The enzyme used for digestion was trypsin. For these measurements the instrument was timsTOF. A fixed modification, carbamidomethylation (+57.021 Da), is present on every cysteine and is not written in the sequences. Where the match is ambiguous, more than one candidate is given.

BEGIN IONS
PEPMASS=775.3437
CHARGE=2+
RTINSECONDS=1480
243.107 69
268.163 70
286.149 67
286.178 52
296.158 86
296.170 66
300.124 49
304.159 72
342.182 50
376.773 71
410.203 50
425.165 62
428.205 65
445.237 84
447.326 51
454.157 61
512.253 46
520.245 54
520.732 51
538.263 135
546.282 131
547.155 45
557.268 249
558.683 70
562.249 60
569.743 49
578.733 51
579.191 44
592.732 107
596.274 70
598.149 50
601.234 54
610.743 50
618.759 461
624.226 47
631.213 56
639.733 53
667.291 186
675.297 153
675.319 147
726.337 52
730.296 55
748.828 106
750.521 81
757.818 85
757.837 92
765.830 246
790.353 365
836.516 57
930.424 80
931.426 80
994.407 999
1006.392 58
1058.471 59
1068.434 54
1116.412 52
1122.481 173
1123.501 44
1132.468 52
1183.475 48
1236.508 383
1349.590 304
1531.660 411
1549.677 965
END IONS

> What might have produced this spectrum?
- EAINQGM[+15.9949]DEELER [0.99]

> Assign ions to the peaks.
| m/z | ion |
|---|---|
| 243.107 | internal-NQ |
| 286.149 | y2-H2O |
| 286.178 | a3 |
| 296.158 | b3-H2O |
| 304.159 | y2 |
| 410.203 | b4-H2O |
| 428.205 | b4 |
| 538.263 | b5-H2O |
| 546.282 | y4 |
| 618.759 | y10^2 |
| 675.297 | y11^2 |
| 675.319 | y5 |
| 790.353 | y6 |
| 994.407 | y8 |
| 1058.471 | y9-CH4SO |
| 1116.412 | b10-NH3 |
| 1236.508 | y10 |
| 1349.590 | y11 |
| 1549.677 | p |

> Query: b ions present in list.
b4.

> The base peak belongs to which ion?
m/z 994.407 is due to y8, that is, the last 8 residues (GMDEELER), charge 1+.

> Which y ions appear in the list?
y2, y4, y5, y6, y8, y10 and y11.

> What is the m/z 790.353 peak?
What appears at m/z 790.353 is y6, namely the last 6 residues (DEELER), charge 1+.